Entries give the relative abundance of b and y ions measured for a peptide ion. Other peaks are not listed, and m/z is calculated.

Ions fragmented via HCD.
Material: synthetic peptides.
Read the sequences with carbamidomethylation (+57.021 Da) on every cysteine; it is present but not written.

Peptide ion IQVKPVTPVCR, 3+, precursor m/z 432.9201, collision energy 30
(175.119 m/z, 8) (y(1))
(242.150 m/z, 25) (b(2))
(266.139 m/z, 31) (y(4)++)
(283.687 m/z, 1) (b(5)++)
(316.663 m/z, 3) (y(5)++)
(333.221 m/z, 1) (b(6)++)
(335.150 m/z, 12) (y(2))
(341.218 m/z, 6) (b(3))
(383.745 m/z, 1) (b(7)++)
(414.723 m/z, 10) (y(7)++)
(434.218 m/z, 20) (y(3))
(469.313 m/z, 1) (b(4))
(478.771 m/z, 7) (y(8)++)
(528.305 m/z, 1) (y(9)++)
(531.271 m/z, 100) (y(4))
(566.366 m/z, 1) (b(5))
(592.334 m/z, 3) (y(10)++)
(632.318 m/z, 19) (y(5))
(665.434 m/z, 5) (b(6))
(731.387 m/z, 5) (y(6))
(766.482 m/z, 2) (b(7))
(828.440 m/z, 47) (y(7))
(956.535 m/z, 4) (y(8))

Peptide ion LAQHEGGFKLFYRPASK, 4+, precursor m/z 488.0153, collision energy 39
(147.113 m/z, 27) (y(1))
(185.128 m/z, 17) (b(2))
(234.145 m/z, 16) (y(2))
(305.182 m/z, 4) (y(3))
(313.187 m/z, 2) (b(3))
(361.198 m/z, 4) (b(10)+++)
(361.203 m/z, 4) (y(6)++)
(402.235 m/z, 25) (y(4))
(419.577 m/z, 1) (y(10)+++)
(434.737 m/z, 16) (y(7)++)
(450.246 m/z, 3) (b(4))
(457.591 m/z, 3) (y(12)+++)
(484.751 m/z, 3) (b(9)++)
(491.279 m/z, 20) (y(8)++)
(546.291 m/z, 13) (y(14)+++)
(555.327 m/z, 8) (y(9)++)
(558.336 m/z, 15) (y(5))
(579.289 m/z, 4) (b(5))
(601.649 m/z, 1) (b(16)+++)
(612.657 m/z, 3) (y(16)+++)
(628.861 m/z, 1) (y(10)++)
(685.883 m/z, 14) (y(12)++)
(693.331 m/z, 4) (b(7))
(721.399 m/z, 62) (y(6))
(750.404 m/z, 17) (y(13)++)
(774.410 m/z, 1) (b(13)++)
(818.933 m/z, 13) (y(14)++)
(840.400 m/z, 4) (b(8))
(868.468 m/z, 100) (y(7))
(968.495 m/z, 1) (b(9))
(981.552 m/z, 55) (y(8))
(1109.647 m/z, 7) (y(9))
(1313.736 m/z, 1) (y(11))
(1370.758 m/z, 5) (y(12))

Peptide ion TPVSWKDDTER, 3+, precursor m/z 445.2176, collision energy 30
(175.119 m/z, 10) (y(1))
(199.108 m/z, 16) (b(2))
(298.176 m/z, 4) (b(3))
(304.162 m/z, 3) (y(2))
(318.135 m/z, 1) (y(5)++)
(350.195 m/z, 1) (b(6)++)
(382.183 m/z, 9) (y(6)++)
(385.208 m/z, 2) (b(4))
(405.209 m/z, 14) (y(3))
(407.708 m/z, 3) (b(7)++)
(475.222 m/z, 16) (y(7)++)
(518.738 m/z, 100) (y(8)++)
(520.236 m/z, 14) (y(4))
(568.273 m/z, 81) (y(9)++)
(571.287 m/z, 2) (b(5))
(616.799 m/z, 53) (y(10)++)
(635.263 m/z, 31) (y(5))
(763.358 m/z, 15) (y(6))
(949.437 m/z, 5) (y(7))
(1036.469 m/z, 7) (y(8))

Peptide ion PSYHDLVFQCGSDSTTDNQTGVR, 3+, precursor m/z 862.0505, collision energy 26
(331.209 m/z, 11) (y(3))
(432.257 m/z, 16) (y(4))
(485.214 m/z, 15) (b(4))
(544.264 m/z, 16) (b(9)++)
(560.315 m/z, 17) (y(5))
(624.279 m/z, 17) (b(10)++)
(674.358 m/z, 17) (y(6))
(713.325 m/z, 51) (b(6))
(749.315 m/z, 17) (y(14)++)
(753.820 m/z, 46) (b(13)++)
(789.385 m/z, 67) (y(7))
(797.336 m/z, 13) (b(14)++)
(812.394 m/z, 100) (b(7))
(890.433 m/z, 91) (y(8))
(959.462 m/z, 45) (b(8))
(991.480 m/z, 60) (y(9))
(1078.512 m/z, 58) (y(10))
(1087.521 m/z, 59) (b(9))
(1337.593 m/z, 43) (y(13))
(1497.623 m/z, 16) (y(14))